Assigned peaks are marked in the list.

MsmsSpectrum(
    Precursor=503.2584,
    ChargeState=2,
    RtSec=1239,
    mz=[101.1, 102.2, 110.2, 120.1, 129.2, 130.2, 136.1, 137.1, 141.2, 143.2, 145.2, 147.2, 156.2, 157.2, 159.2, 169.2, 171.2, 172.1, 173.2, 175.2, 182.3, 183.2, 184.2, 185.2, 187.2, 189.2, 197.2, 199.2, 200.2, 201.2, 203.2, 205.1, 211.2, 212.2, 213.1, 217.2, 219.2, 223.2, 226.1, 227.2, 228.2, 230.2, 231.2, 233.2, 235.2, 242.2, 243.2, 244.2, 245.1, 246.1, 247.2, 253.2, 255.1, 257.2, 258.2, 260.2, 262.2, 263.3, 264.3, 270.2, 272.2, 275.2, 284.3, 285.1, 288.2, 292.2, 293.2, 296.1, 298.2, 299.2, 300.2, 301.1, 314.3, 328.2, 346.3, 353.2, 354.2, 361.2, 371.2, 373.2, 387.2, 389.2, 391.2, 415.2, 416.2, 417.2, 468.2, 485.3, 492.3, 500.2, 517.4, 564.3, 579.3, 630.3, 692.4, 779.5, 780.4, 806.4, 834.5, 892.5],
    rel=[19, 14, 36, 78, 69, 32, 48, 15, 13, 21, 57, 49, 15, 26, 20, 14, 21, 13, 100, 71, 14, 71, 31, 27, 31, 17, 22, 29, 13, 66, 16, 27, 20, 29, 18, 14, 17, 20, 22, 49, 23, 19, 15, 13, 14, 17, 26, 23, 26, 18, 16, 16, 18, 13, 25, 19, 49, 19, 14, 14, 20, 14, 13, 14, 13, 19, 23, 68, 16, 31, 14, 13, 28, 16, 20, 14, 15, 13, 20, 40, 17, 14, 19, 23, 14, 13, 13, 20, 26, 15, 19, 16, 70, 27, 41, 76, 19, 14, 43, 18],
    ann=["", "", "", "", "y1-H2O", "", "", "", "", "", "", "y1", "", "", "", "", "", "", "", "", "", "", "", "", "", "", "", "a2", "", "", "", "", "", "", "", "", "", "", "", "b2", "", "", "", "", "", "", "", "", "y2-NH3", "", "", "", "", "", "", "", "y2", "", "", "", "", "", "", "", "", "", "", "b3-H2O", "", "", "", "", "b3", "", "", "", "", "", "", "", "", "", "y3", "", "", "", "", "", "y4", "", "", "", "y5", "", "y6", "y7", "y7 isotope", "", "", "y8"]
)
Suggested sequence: [+42.0106]-AISLSTEDK
Assignment confidence: very strong
Mods: acetylation on the N-terminus
Matched intensity: 24%
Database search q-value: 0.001
Taxon: Apis mellifera
Neutral mass: 1004.502 Da
Order not fixed by the main ion series: none

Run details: Taxonomy: Apis mellifera. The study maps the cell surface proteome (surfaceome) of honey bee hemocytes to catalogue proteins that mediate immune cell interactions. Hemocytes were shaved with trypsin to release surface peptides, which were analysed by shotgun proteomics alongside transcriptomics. Hemolymph hemocytes pelleted, washed with EDTA-DPBS or EDTA-ABC, cell-surface shaving with trypsin 1 h at 37°C, supernatant further digested 16 h, Omix tip cleanup; nano LC (uPAC column) on Orbitrap Exploris 240, 60 min DDA shotgun. Experimental condition: material: hemocytes; extract: cell-surface tryptic shaving peptides. Protease for the digest: trypsin. Precursors were fragmented using HCD; instrument: Orbitrap Exploris 240. The fragment scans are low resolution (about ±0.5 m/z).